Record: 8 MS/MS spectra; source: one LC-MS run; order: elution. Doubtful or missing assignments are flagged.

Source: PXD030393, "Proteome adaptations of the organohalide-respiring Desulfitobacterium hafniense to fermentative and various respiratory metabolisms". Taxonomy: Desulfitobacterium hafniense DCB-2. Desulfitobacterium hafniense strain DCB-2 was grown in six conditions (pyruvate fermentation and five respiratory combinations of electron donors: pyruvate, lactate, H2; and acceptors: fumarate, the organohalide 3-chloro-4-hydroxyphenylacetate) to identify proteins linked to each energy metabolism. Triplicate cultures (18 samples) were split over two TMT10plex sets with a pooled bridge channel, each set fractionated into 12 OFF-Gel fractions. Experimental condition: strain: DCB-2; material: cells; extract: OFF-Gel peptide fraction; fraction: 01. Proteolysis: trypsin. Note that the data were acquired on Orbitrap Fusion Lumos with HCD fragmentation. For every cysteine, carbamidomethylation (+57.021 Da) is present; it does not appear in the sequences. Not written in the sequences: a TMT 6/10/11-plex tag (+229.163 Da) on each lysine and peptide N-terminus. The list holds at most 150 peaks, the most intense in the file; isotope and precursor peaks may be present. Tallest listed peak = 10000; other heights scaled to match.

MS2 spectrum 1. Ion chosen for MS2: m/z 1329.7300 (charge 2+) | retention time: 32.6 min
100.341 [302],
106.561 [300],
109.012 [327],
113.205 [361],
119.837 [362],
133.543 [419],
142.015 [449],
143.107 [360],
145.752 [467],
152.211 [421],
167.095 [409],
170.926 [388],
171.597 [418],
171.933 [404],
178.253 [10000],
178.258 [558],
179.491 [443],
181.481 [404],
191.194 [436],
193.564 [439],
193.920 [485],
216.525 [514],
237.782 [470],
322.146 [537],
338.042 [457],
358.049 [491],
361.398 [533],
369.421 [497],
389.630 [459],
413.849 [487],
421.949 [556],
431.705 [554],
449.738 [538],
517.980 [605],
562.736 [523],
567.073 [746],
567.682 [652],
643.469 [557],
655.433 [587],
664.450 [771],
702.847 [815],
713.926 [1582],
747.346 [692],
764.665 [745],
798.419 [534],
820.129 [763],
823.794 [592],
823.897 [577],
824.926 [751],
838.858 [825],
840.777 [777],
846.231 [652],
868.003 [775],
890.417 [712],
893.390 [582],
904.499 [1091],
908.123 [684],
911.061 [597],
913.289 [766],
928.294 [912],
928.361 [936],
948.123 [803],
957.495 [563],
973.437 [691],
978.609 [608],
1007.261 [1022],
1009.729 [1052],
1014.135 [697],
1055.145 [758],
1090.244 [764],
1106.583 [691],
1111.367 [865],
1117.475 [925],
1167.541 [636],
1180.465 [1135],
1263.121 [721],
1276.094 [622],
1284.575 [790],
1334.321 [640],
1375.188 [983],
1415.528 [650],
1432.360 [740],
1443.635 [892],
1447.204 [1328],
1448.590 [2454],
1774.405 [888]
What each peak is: -
Sequences that fit: no confident match

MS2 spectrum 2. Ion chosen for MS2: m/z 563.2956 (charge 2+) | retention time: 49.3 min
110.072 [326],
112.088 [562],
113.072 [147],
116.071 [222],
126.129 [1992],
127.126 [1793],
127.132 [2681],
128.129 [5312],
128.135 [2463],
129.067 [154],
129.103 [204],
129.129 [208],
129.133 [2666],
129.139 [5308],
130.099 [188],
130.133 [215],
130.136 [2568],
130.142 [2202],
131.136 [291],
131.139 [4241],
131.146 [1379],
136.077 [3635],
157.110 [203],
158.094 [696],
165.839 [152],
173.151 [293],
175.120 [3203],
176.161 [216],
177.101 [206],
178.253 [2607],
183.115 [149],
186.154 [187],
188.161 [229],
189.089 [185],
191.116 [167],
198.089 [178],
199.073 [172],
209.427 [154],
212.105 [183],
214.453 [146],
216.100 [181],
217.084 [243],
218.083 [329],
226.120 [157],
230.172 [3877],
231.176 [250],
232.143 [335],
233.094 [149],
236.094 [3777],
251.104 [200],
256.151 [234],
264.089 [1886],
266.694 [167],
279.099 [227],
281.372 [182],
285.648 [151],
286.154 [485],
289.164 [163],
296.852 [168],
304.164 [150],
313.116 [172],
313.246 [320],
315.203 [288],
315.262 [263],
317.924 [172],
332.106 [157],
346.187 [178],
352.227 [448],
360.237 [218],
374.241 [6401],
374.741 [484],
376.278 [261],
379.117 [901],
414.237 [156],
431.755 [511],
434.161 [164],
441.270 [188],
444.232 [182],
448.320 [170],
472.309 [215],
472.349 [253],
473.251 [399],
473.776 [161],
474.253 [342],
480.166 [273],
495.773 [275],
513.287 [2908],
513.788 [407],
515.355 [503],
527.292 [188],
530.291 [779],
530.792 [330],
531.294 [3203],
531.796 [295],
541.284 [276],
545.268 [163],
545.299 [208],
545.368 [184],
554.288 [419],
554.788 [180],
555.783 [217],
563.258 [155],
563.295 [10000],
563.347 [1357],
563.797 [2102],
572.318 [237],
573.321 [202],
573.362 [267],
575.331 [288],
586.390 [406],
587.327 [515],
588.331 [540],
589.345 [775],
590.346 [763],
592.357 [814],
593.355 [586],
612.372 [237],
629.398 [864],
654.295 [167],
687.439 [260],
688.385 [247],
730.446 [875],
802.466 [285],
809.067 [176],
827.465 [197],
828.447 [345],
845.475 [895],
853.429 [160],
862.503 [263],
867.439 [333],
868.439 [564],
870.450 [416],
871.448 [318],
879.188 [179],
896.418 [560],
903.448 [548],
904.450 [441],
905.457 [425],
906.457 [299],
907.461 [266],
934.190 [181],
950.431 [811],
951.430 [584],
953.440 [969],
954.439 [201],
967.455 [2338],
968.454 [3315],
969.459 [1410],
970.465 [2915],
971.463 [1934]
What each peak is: -
Sequences that fit: not identified

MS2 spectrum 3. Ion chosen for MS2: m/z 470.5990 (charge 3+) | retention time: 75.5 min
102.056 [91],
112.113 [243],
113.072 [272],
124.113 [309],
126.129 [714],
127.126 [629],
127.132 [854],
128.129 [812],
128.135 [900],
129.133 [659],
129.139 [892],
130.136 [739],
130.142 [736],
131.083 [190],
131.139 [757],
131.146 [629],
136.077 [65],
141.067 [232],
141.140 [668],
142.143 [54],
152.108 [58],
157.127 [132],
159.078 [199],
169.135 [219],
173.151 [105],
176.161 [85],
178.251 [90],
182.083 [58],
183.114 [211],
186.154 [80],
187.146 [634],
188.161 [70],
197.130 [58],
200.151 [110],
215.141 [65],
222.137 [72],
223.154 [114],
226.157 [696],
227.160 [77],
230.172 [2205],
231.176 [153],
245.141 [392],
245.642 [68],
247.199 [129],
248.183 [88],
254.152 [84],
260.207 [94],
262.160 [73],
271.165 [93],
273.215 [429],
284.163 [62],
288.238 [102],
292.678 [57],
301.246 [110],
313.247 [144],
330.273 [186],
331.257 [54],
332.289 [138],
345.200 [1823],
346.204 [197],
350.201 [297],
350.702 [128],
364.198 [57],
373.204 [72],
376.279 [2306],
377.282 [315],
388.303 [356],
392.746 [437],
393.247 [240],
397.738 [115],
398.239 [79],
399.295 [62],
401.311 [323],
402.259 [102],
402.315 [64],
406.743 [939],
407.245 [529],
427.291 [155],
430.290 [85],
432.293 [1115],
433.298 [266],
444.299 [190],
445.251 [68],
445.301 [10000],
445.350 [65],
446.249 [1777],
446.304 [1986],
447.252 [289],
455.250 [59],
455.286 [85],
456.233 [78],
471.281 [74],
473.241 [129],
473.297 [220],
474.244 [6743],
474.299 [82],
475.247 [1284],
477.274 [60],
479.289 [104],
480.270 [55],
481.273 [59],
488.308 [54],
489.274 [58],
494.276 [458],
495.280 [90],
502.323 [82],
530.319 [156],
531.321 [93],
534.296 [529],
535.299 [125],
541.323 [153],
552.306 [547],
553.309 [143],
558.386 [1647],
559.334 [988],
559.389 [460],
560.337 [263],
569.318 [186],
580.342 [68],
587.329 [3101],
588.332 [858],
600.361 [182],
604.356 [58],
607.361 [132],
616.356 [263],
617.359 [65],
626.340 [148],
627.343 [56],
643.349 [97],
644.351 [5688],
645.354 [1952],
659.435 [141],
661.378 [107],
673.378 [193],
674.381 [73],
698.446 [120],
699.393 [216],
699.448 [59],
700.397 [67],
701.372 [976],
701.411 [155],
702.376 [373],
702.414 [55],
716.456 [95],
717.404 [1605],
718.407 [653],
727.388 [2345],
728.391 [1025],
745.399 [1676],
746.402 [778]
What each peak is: -
Sequences that fit: none found

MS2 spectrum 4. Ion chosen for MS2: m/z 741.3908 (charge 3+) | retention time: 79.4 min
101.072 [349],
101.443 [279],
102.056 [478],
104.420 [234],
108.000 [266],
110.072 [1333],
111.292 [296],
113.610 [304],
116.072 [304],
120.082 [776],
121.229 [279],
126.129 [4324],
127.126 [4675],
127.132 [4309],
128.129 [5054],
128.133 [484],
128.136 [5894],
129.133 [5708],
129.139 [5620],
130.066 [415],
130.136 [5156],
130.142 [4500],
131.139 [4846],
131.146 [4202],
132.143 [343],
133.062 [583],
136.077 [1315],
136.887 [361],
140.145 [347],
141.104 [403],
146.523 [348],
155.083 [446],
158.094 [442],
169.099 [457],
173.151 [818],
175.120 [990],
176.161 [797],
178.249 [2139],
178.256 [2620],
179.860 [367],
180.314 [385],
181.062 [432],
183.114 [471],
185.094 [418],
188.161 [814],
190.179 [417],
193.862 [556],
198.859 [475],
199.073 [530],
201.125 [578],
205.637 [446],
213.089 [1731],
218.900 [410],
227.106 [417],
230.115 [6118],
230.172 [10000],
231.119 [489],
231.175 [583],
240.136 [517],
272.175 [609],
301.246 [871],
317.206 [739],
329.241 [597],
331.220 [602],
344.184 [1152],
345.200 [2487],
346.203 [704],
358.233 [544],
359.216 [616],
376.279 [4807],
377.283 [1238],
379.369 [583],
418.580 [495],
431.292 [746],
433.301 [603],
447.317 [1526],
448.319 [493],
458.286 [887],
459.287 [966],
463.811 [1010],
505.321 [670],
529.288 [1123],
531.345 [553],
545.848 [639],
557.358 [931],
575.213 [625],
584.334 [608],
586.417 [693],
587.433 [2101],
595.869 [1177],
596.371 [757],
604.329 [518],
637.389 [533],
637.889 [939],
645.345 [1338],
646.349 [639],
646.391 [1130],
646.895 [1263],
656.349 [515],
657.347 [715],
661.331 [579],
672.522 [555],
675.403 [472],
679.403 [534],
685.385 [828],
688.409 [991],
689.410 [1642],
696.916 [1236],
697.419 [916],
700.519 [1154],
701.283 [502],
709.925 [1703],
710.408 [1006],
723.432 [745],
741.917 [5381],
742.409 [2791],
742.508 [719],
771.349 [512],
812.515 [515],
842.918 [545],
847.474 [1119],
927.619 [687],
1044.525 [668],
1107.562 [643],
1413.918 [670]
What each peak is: -
Sequences that fit: unknown

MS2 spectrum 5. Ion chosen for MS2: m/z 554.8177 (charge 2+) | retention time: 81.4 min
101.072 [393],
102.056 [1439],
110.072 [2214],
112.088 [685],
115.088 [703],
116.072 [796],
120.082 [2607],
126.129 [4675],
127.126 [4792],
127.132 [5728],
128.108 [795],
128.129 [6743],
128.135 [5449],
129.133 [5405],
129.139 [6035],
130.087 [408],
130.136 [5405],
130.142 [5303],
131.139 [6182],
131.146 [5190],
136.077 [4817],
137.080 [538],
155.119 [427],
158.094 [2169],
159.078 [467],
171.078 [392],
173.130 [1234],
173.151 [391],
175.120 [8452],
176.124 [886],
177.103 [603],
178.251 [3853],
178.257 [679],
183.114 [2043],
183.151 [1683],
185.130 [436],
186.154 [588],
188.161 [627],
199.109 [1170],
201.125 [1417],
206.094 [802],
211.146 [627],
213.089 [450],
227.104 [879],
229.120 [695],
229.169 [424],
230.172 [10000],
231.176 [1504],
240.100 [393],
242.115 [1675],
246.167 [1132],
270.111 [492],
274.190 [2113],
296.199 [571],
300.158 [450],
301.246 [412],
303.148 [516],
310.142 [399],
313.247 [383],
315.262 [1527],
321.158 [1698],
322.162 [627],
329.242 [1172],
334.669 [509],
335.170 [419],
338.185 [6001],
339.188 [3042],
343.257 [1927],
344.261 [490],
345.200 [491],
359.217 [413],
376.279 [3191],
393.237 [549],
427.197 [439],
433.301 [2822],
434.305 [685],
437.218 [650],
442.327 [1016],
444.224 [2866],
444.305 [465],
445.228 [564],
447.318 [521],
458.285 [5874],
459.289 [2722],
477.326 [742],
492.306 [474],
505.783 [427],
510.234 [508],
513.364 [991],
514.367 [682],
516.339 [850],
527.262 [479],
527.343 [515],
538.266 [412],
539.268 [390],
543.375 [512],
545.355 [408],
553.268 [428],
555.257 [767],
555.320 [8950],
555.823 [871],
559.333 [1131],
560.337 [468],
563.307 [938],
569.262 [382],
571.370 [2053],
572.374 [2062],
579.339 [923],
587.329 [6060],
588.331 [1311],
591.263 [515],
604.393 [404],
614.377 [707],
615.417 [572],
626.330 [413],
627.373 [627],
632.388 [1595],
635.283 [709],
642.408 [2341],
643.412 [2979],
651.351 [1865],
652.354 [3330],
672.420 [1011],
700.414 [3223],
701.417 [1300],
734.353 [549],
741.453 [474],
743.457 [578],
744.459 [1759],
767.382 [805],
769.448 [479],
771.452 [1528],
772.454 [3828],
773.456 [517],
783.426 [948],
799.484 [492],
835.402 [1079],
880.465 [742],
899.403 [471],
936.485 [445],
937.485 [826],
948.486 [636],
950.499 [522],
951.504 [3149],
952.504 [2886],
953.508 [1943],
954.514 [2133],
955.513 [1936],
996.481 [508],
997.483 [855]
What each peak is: imm(E) at 102.056 | imm(R-NH3) at 112.088 | reporter at 126.129 | reporter at 127.126 | reporter at 127.132 | reporter at 128.129 | reporter at 128.135 | reporter at 129.133 | reporter at 129.139 | reporter at 130.136 | reporter at 130.142 | reporter at 131.139 | reporter at 131.146 | imm(Y) at 136.077 | imm(Y) M+1 at 137.080 | y1-NH3 at 158.094 | y1 at 175.120 | y1 M+1 at 176.124 | intact tag at 230.172 | intact tag M+1 at 231.176 | a1 at 301.246 | y2-NH3 at 321.158 | y2-NH3 M+1 at 322.162 | b1 at 329.242 | y2 at 338.185 | y2 M+1 at 339.188 | b2 at 442.327 | y4 at 538.266 | a3 at 543.375 | b3 at 571.370 | a4 at 672.420 | b4 at 700.414 | b4 M+1 at 701.417 | a5 at 743.457 | b5 at 771.452
Sequences that fit: {"VIEEAYR": 0.75}

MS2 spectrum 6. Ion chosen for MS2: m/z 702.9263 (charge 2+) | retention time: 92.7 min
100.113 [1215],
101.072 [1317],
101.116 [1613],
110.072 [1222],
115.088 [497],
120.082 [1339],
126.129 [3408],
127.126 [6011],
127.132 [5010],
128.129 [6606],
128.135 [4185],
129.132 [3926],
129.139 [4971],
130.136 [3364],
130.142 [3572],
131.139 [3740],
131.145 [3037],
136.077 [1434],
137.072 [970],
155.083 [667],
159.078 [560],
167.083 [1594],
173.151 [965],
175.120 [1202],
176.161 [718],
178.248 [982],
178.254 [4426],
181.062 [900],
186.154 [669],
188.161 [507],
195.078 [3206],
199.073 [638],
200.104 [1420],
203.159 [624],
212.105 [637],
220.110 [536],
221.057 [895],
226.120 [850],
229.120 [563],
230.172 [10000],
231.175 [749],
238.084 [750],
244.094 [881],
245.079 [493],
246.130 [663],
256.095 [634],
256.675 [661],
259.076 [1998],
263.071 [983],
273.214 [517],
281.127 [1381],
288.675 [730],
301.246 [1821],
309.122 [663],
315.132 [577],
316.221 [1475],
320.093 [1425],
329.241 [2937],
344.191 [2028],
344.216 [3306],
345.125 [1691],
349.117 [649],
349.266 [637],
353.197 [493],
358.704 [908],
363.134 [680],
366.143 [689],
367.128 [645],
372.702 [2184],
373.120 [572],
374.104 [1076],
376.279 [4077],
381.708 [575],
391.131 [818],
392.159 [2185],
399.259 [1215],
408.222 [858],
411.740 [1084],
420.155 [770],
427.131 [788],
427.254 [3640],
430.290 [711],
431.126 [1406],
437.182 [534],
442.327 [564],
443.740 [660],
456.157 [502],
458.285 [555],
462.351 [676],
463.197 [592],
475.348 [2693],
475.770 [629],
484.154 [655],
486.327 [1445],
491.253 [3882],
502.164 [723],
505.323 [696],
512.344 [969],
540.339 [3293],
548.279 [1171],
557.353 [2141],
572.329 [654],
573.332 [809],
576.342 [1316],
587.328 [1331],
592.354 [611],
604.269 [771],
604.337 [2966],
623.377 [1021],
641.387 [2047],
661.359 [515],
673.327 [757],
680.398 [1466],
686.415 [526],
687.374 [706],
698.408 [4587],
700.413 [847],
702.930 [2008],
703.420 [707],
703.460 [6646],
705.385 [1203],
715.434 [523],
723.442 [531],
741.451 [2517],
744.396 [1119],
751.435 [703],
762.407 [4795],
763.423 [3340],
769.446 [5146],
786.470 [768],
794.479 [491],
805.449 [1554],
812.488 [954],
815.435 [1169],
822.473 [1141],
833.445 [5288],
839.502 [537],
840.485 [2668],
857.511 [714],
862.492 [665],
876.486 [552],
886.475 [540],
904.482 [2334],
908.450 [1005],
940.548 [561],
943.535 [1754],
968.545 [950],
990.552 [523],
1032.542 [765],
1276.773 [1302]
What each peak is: reporter at 126.129 | reporter at 127.126 | reporter at 127.132 | reporter at 128.129 | reporter at 128.135 | reporter at 129.132 | reporter at 129.139 | reporter at 130.136 | reporter at 130.142 | reporter at 131.139 | reporter at 131.145 | intact tag at 230.172 | intact tag M+1 at 231.175 | a1 at 301.246 | b1 at 329.241 | y4-H2O^2+ at 344.216 | y1 at 376.279 | a2 at 430.290 | b2 at 458.285 | y2 at 505.323 | b3 at 587.328 | y3 at 592.354 | b4 at 700.413 | precursor^2+ at 702.930
Sequences that fit: {"VEELLSEK": 0.60}

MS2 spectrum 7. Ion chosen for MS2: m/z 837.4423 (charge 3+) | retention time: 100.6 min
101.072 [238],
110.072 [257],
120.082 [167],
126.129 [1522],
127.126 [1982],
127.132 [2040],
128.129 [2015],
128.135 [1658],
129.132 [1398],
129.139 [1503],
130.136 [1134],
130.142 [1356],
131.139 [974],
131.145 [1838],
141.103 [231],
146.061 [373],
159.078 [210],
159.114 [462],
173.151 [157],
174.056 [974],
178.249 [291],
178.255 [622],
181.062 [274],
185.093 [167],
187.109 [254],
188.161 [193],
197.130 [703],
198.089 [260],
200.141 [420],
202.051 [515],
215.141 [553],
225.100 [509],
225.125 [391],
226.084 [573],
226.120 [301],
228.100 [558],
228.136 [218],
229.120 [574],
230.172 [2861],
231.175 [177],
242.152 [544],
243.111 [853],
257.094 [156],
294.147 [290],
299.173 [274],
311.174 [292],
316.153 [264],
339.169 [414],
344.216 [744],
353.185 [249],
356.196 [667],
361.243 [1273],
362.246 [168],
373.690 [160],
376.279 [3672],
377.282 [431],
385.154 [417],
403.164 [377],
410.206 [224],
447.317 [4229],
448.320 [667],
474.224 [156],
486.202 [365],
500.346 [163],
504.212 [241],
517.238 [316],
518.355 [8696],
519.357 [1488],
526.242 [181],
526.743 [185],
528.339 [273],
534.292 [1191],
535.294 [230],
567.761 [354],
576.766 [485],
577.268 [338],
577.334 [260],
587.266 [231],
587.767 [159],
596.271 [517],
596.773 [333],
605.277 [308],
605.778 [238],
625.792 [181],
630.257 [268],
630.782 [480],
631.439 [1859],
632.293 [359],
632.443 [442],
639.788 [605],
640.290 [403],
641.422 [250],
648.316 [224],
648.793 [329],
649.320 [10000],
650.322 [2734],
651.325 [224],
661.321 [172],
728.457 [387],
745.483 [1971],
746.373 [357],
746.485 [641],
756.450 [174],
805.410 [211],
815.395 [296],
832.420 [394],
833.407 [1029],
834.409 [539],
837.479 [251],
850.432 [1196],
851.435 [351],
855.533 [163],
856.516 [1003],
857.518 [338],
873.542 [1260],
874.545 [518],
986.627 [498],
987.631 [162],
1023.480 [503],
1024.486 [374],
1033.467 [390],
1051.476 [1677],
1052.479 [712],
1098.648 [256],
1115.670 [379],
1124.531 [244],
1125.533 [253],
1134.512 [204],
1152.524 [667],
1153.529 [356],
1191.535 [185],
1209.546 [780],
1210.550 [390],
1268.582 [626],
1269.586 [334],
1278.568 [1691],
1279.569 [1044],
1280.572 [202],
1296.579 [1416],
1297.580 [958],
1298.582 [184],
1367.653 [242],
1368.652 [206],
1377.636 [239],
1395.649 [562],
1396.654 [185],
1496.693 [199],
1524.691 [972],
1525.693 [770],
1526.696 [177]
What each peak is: -
Sequences that fit: unknown

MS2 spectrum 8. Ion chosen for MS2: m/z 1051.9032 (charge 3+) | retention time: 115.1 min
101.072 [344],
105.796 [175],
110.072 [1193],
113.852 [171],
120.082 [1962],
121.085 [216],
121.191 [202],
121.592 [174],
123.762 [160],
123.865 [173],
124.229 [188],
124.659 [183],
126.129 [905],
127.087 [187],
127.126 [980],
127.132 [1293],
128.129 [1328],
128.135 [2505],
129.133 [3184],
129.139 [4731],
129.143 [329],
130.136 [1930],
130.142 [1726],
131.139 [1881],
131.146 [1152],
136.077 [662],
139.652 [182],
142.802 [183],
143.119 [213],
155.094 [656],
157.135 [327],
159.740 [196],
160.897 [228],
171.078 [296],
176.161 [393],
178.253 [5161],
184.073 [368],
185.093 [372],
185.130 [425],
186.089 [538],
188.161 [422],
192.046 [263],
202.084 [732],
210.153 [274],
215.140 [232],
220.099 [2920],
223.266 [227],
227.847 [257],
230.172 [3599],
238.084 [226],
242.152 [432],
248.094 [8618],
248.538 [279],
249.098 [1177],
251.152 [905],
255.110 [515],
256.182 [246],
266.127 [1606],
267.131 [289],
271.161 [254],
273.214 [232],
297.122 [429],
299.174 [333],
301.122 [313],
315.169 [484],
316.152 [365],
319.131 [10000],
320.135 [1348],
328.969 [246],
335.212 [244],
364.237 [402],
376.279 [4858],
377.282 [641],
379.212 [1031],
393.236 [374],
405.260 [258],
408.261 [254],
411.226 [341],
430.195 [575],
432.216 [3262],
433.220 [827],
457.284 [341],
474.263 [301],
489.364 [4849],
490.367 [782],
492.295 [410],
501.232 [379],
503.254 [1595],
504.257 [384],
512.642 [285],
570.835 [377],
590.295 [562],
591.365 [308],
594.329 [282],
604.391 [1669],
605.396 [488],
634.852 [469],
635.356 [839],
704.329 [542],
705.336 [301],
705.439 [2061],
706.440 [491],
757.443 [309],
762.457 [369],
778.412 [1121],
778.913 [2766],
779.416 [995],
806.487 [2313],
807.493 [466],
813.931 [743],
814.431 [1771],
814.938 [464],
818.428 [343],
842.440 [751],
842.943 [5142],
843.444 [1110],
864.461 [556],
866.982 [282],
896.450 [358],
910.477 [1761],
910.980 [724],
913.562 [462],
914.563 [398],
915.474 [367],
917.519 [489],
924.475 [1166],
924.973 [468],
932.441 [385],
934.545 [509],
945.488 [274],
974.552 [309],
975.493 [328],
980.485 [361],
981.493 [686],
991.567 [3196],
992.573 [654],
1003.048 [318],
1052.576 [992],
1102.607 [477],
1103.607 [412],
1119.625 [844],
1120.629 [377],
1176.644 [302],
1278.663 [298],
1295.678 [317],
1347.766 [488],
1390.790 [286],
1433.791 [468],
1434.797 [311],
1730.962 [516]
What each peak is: -
Sequences that fit: no reliable match